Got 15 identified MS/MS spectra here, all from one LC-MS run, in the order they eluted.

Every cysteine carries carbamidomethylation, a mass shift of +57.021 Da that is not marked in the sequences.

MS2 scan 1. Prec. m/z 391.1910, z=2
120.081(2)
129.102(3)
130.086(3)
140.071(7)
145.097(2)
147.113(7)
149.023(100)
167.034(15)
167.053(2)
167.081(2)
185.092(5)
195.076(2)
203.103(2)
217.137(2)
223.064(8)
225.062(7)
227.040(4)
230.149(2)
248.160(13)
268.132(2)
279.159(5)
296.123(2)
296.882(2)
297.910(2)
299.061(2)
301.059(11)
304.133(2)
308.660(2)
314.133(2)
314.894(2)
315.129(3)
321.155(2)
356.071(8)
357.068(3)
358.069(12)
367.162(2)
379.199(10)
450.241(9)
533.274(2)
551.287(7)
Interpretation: ETTAMTK
Estimated confidence: very high, 99%
Theoretical neutral mass: 780.3688 Da | Protein match: Flagellin B (flaB, P0C6C4) | Protein positions: 343-349
Ion assignments: 248.160 [y2]; 379.199 [y3]; 450.241 [y4]; 147.113 [y1]; 551.287 [y5]; 129.102 [y1-H2O]; 130.086 [y1-NH3]; 230.149 [y2-H2O]; 203.103 [a2]; 304.133 [internal TAM]; 314.133 [b3-H2O]; 533.274 [y5-H2O]

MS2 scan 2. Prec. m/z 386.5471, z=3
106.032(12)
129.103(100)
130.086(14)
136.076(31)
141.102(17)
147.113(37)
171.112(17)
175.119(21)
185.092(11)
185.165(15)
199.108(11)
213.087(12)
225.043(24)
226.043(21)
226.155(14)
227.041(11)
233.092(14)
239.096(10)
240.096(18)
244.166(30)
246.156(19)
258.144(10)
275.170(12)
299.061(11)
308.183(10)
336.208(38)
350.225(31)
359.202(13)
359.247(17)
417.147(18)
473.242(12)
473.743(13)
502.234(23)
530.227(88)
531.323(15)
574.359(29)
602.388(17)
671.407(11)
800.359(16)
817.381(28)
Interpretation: VLKDNNDLAR
Estimated confidence: high, 90%
Theoretical neutral mass: 1156.6200 Da | Protein match: Protein HflC (hflC, Q9KV08) | Protein positions: 37-46
Ion assignments: 817.381 [y7]; 175.119 [y1]; 246.156 [y2]; 800.359 [y7-NH3]; 185.165 [a2]; 473.743 [y8²⁺+i]; 473.242 [y8²⁺]

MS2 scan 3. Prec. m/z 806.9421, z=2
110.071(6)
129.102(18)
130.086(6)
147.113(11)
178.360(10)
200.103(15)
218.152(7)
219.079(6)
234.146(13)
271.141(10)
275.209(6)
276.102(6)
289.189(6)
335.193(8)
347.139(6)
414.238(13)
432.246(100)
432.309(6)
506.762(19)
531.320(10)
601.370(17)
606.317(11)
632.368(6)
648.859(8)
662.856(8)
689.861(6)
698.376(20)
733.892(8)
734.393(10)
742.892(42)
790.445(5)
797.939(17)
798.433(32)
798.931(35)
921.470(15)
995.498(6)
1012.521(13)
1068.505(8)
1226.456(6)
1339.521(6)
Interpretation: RVLREENDAQLAAK
Estimated confidence: high, 90%
Theoretical neutral mass: 1611.8693 Da | Protein match: Long-chain-fatty-acid--CoA ligase (VC_1985, Q9KQL3) | Protein positions: 548-561
Ion assignments: 798.931 [parent-NH3²⁺+i]; 798.433 [parent-NH3²⁺]; 698.376 [b12²⁺]; 506.762 [b8²⁺]; 129.102 [y1-H2O]; 797.939 [parent-H2O²⁺]; 601.370 [y6]; 1012.521 [b8]; 606.317 [b10²⁺]; 147.113 [y1]; 734.393 [b13²⁺+i]; 733.892 [b13²⁺]; 662.856 [b11²⁺]; 218.152 [y2]; 995.498 [b8-NH3]; 689.861 [b12-NH3²⁺]; 289.189 [y3]; 130.086 [y1-NH3]
Apparently also in the isolation window: AQAM(ox)QM(ox)GTMTVPTSK (2+, m/z 807.37): 200.103 [b2]; 234.146 [y2]; 271.141 [b3]; 335.193 [y3]; 432.246 [y4]; 531.320 [y5]; 632.368 [y6]; 921.470 [y9]; 1068.505 [y10]

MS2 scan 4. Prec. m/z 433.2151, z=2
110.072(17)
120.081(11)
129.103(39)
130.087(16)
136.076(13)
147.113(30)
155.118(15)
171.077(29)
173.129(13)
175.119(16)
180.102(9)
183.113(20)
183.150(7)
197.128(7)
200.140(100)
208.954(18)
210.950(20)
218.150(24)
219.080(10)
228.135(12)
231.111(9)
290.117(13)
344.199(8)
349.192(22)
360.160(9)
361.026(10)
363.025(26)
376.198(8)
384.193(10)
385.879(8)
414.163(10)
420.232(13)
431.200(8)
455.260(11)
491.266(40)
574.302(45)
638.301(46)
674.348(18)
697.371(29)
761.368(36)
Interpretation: NLM(ox)AAMAK
Estimated confidence: very high, 99%
Theoretical neutral mass: 864.4197 Da | Protein match: Sec translocon accessory complex subunit YajC (VC_0742, Q9KTY8) | Protein positions: 50-57
Ion assignments: 200.140 [a2]; 638.301 [y6]; 574.302 [y6-CH4SO]; 491.266 [y5]; 129.103 [y1-H2O]; 147.113 [y1]; 218.150 [y2]; 349.192 [y3]; 130.087 [y1-NH3]; 420.232 [y4]; 290.117 [internal M(ox)AA]; 228.135 [b2]; 344.199 [y7-CH4SO²⁺]; 376.198 [y7²⁺]

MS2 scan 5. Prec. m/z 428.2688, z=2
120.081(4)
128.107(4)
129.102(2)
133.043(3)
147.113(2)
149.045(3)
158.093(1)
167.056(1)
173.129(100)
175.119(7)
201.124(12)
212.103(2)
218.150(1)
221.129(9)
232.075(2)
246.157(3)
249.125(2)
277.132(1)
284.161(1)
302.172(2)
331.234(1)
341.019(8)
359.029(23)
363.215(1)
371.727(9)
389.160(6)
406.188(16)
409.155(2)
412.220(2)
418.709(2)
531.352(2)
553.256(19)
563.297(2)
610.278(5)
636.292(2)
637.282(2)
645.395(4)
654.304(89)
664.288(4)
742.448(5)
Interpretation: IPNSIIAK
Estimated confidence: high, 90%
Theoretical neutral mass: 854.5226 Da | Protein match: Succinylglutamate desuccinylase/Aspartoacylase catalytic domain-containing protein (VC_2282, Q9KPT0) | Protein positions: 249-256
Ion assignments: 201.124 [y2-NH3]; 371.727 [y7²⁺]; 742.448 [y7]; 645.395 [y6]; 531.352 [y5]; 147.113 [y1]; 129.102 [y1-H2O]; 412.220 [b4]; 218.150 [y2]; 331.234 [y3]; 363.215 [y7-NH3²⁺]
Apparently also in the isolation window: SITFCAR (2+, m/z 427.71): 175.119 [y1]; 246.157 [y2]; 302.172 [b3]; 406.188 [y3]; 553.256 [y4]; 654.304 [y5]

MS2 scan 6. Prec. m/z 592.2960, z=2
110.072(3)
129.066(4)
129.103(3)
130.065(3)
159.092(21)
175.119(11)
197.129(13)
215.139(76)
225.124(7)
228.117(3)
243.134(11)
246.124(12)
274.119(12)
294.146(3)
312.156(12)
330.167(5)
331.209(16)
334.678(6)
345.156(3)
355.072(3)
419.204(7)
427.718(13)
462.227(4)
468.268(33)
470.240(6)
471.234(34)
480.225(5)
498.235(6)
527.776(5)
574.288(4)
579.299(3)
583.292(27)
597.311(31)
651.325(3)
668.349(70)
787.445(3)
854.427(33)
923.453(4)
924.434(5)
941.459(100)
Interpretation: EISWAEHGVR
Estimated confidence: very high, 99%
Theoretical neutral mass: 1182.5782 Da | Protein match: Penicillin-binding protein activator LpoA (lpoA, Q9KUE0) | Protein positions: 594-603
Ion assignments: 941.459 [y8]; 215.139 [a2]; 668.349 [y6]; 471.234 [y8²⁺]; 468.268 [y4]; 854.427 [y7]; 597.311 [y5]; 583.292 [parent-H2O²⁺]; 159.092 [Imm-W]; 331.209 [y3]; 427.718 [y7²⁺]; 246.124 [internal SW-CO]; 312.156 [b3-H2O]; 274.119 [internal SW]; 175.119 [y1]; 243.134 [b2]; 419.204 [y7-NH3²⁺]; 225.124 [b2-H2O]; 334.678 [y6²⁺]; 498.235 [b4-H2O]; 527.776 [y9²⁺]; 924.434 [y8-NH3]; 330.167 [b3]; 923.453 [y8-H2O]; 462.227 [y8-H2O²⁺]; 110.072 [Imm-H]; 345.156 [internal SWA]; 651.325 [y6-NH3]; 579.299 [y5-H2O]

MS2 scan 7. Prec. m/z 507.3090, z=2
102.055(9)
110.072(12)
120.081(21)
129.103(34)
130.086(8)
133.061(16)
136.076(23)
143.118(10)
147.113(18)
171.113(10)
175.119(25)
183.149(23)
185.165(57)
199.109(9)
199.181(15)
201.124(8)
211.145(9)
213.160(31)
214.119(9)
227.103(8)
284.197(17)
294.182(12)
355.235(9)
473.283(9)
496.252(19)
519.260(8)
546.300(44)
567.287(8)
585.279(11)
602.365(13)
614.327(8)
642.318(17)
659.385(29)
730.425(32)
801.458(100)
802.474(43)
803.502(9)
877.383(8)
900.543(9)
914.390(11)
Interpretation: IVAALGSVQR
Estimated confidence: very high, 99%
Theoretical neutral mass: 1012.6029 Da | Protein match: Mannosyl-transferase (VC_0260, H9L4R0) | Protein positions: 339-348
Ion assignments: 801.458 [y8]; 185.165 [a2]; 546.300 [y5]; 730.425 [y7]; 213.160 [b2]; 659.385 [y6]; 175.119 [y1]; 284.197 [b3]; 171.113 [internal VA]; 143.118 [internal VA-CO]; 355.235 [b4]

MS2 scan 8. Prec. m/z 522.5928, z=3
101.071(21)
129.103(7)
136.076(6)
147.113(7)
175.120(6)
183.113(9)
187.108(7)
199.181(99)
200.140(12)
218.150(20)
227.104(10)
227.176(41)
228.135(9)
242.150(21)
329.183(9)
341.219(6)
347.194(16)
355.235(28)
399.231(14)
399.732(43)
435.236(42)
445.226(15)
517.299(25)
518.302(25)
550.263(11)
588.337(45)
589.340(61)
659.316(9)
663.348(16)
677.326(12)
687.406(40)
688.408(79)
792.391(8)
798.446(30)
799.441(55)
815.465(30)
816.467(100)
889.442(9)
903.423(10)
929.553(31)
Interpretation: KSWSSTPELDPYR
Estimated confidence: high, 90%
Theoretical neutral mass: 1564.7522 Da | Protein match: Acyl protein synthase/acyl-CoA reductase RfbN (VC_0251, Q9KV99) | Protein positions: 440-452
Ion assignments: 435.236 [y3]; 663.348 [y5]; 445.226 [y7²⁺]; 677.326 [b6]; 550.263 [y4]; 903.423 [b8]; 889.442 [y7]; 659.316 [b6-H2O]; 792.391 [y6]; 136.076 [Imm-Y]; 175.120 [y1]
Apparently also in the isolation window: ILQVAGIEAK (2+, m/z 521.32): 147.113 [y1]; 218.150 [y2]; 227.176 [b2]; 347.194 [y3]; 355.235 [b3]; 517.299 [y5]; 588.337 [y6]; 687.406 [y7]; 815.465 [y8]

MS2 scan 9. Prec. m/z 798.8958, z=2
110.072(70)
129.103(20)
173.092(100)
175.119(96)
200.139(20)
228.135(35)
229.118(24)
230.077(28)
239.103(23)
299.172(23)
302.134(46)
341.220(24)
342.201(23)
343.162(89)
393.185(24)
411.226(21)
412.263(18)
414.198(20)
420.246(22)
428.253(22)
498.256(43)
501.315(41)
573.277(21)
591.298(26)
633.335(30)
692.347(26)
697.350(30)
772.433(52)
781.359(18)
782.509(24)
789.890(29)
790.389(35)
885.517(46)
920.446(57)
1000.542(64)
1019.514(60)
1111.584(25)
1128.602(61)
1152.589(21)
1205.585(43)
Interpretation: EMAHQDIGVDVLNR
Estimated confidence: very high, 99%
Theoretical neutral mass: 1595.7726 Da | Protein match: Translation initiation factor IF-3 (infC, O68844) | Protein positions: 138-151
Ion assignments: 175.119 [y1]; 110.072 [Imm-H]; 1000.542 [y9]; 1128.602 [y10]; 772.433 [y7]; 885.517 [y8]; 501.315 [y4]; 790.389 [parent-H2O²⁺+i]; 633.335 [y11²⁺]; 789.890 [parent-H2O²⁺]; 1111.584 [y10-NH3]; 414.198 [internal QDIG]

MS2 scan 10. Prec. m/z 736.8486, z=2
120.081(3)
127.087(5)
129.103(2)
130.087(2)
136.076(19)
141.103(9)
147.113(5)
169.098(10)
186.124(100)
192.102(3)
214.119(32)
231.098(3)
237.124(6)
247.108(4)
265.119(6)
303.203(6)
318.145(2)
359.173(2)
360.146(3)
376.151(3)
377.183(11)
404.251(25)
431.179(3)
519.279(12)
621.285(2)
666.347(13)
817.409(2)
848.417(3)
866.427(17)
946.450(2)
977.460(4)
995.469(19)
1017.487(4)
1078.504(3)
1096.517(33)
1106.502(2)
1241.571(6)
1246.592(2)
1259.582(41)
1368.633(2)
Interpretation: NVYTEEAFDTGVK
Estimated confidence: very high, 99%
Theoretical neutral mass: 1471.6831 Da | Protein match: Tryptophanase (tnaA, Q9KN05) | Protein positions: 152-164
Ion assignments: 186.124 [a2]; 1259.582 [y11]; 1096.517 [y10]; 214.119 [b2]; 404.251 [y4]; 136.076 [Imm-Y]; 995.469 [y9]; 866.427 [y8]; 666.347 [y6]; 519.279 [y5]; 377.183 [b3]; 303.203 [y3]; 1241.571 [y11-H2O]; 237.124 [internal YT-CO]; 265.119 [internal YT]; 147.113 [y1]; 977.460 [y9-H2O]; 247.108 [internal YT-H2O]; 848.417 [y8-H2O]; 1078.504 [y10-H2O]; 231.098 [internal TE]; 120.081 [Imm-F]; 431.179 [internal TEEA]; 129.103 [y1-H2O]; 621.285 [y11-H2O²⁺]; 130.087 [y1-NH3]; 359.173 [b3-H2O]
Apparently also in the isolation window: ILTQAEAEIEAER (2+, m/z 736.88): 817.409 [y7]; 946.450 [y8]; 1017.487 [y9]; 1246.592 [y11]

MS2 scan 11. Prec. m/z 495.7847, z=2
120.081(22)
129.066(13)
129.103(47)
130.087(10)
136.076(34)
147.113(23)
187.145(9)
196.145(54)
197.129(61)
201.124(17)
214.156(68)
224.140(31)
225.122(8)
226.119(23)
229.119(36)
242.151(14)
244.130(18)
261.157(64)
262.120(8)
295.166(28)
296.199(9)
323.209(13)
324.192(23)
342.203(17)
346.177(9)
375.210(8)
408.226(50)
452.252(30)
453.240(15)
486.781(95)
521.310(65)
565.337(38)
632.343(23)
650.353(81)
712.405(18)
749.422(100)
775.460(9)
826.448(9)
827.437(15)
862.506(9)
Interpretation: QIVELFNK
Estimated confidence: very high, 99%
Theoretical neutral mass: 989.5546 Da | Protein match: Na(+)-translocating NADH-quinone reductase subunit C (nqrC, P0C6E0) | Protein positions: 62-69
Ion assignments: 749.422 [y6]; 486.781 [parent-H2O²⁺]; 650.353 [y5]; 214.156 [a2]; 521.310 [y4]; 261.157 [y2]; 408.226 [y3]; 129.103 [y1-H2O]; 565.337 [b5-H2O]; 229.119 [internal VE]; 224.140 [b2-H2O]; 452.252 [b4-H2O]; 324.192 [b3-NH3]; 147.113 [y1]; 632.343 [y5-H2O]; 120.081 [Imm-F]; 244.130 [y2-NH3]; 712.405 [b6-H2O]; 342.203 [internal IVE]; 201.124 [internal VE-CO]; 453.240 [b4-NH3]; 827.437 [b7-NH3]; 242.151 [b2]; 323.209 [b3-H2O]; 130.087 [y1-NH3]; 826.448 [b7-H2O]; 862.506 [y7]; 225.122 [b2-NH3]; 375.210 [y6²⁺]; 262.120 [internal FN]

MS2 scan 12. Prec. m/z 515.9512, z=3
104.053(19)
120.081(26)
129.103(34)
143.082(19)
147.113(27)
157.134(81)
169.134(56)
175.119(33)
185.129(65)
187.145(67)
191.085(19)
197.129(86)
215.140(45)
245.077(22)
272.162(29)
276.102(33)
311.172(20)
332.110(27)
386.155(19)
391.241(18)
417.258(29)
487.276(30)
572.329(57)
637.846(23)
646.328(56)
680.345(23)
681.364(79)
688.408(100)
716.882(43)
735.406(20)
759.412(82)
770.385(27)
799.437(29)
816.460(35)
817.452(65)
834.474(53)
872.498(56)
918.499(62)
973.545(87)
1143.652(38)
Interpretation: IASMGLTLLNDKNR
Estimated confidence: very high, 99%
Theoretical neutral mass: 1544.8345 Da | Protein match: TRAP C4-dicarboxylate transport system permease DctM subunit domain-containing protein (VC_0429, Q9KUT6) | Protein positions: 781-794
Ion assignments: 973.545 [y8]; 197.129 [internal LT-H2O]; 759.412 [y6]; 157.134 [a2]; 681.364 [y12²⁺]; 187.145 [internal LT-CO]; 185.129 [b2]; 572.329 [y10²⁺]; 646.328 [y5]; 872.498 [y7]; 215.140 [internal LT]; 716.882 [y13²⁺]; 1143.652 [y10]; 175.119 [y1]; 276.102 [internal SMG]; 487.276 [y8²⁺]; 272.162 [b3]; 417.258 [y3]; 637.846 [y11²⁺]; 104.053 [Imm-M]

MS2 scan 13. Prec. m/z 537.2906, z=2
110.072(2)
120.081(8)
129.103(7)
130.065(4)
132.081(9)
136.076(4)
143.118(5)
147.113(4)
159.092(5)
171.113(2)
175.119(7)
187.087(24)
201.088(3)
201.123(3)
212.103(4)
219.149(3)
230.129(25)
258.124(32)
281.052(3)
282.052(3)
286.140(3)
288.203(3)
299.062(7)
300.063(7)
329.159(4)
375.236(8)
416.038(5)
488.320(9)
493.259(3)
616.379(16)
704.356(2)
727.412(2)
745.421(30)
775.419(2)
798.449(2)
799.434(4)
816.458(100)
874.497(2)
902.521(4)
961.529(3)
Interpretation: AWAEQLSLR
Estimated confidence: very high, 99%
Theoretical neutral mass: 1072.5665 Da | Protein match: Biosynthetic arginine decarboxylase (speA, Q9KLD1) | Protein positions: 429-437
Ion assignments: 816.458 [y7]; 258.124 [b2]; 745.421 [y6]; 230.129 [a2]; 616.379 [y5]; 488.320 [y4]; 375.236 [y3]; 175.119 [y1]; 159.092 [Imm-W]; 329.159 [b3]; 799.434 [y7-NH3]; 201.123 [internal LS]; 288.203 [y2]; 493.259 [y8-NH3²⁺]; 201.088 [internal AE]; 727.412 [y6-H2O]; 798.449 [y7-H2O]

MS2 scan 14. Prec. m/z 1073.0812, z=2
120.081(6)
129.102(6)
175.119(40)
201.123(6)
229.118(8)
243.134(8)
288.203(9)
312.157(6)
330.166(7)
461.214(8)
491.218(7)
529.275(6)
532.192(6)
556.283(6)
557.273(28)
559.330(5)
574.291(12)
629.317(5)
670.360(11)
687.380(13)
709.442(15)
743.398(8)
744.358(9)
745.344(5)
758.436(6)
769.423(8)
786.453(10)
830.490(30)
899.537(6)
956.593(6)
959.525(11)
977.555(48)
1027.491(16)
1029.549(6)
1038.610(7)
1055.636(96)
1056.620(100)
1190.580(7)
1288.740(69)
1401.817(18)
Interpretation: LDTEGEVLPTIPGNPPNLLR
Estimated confidence: high, 90%
Theoretical neutral mass: 2144.1477 Da | Protein match: Oligopeptide ABC transporter, ATP-binding protein (VC_1094, Q9KT11) | Protein positions: 260-279
Ion assignments: 1288.740 [y12]; 977.555 [y9]; 175.119 [y1]; 1401.817 [y13]; 709.442 [y6]; 288.203 [y2]; 229.118 [b2]; 330.166 [b3]; 312.157 [b3-H2O]; 201.123 [a2]

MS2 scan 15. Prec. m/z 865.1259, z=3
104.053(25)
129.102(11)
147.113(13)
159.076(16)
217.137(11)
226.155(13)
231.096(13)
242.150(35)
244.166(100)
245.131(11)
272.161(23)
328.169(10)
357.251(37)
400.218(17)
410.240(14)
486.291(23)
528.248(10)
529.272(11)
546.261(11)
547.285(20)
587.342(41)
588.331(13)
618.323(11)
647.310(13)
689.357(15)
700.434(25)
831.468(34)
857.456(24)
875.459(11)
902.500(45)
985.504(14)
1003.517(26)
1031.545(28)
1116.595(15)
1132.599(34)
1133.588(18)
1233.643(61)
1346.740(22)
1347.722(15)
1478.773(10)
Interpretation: SALQFAASVAGLMITTEAMITELPK
Estimated confidence: very high, 99%
Theoretical neutral mass: 2592.3543 Da | Protein match: Chaperonin GroEL 1 (groEL1, Q9KNR7) | Protein positions: 502-526
Ion assignments: 244.166 [y2]; 1233.643 [y11]; 902.500 [y8]; 587.342 [y5]; 357.251 [y3]; 242.150 [internal LQ]; 1132.599 [y10]; 831.468 [y7]; 1031.545 [y9]; 1003.517 [b11]; 700.434 [y6]; 104.053 [Imm-M]; 857.456 [b9-H2O]; 486.291 [y4]; 272.161 [b3]; 1346.740 [y12]; 547.285 [b5]; 400.218 [b4]; 159.076 [b2]; 689.357 [b7]; 1116.595 [b12]; 985.504 [b11-H2O]; 231.096 [internal TE]; 226.155 [y2-H2O]; 147.113 [y1]; 217.137 [internal LM-CO]; 129.102 [y1-H2O]; 618.323 [b6]; 529.272 [b5-H2O]; 875.459 [b9]; 245.131 [internal LM]

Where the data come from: The sample was obtained from Vibrio cholerae O1 biovar El Tor str. N16961. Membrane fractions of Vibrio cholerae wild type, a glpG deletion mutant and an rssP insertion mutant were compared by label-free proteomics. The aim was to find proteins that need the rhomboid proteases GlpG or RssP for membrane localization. Experimental condition: strain: N16961; material: membrane fraction; fraction: gel band 10. The peptides result from digestion with trypsin. MS/MS acquired on Orbitrap Fusion Lumos.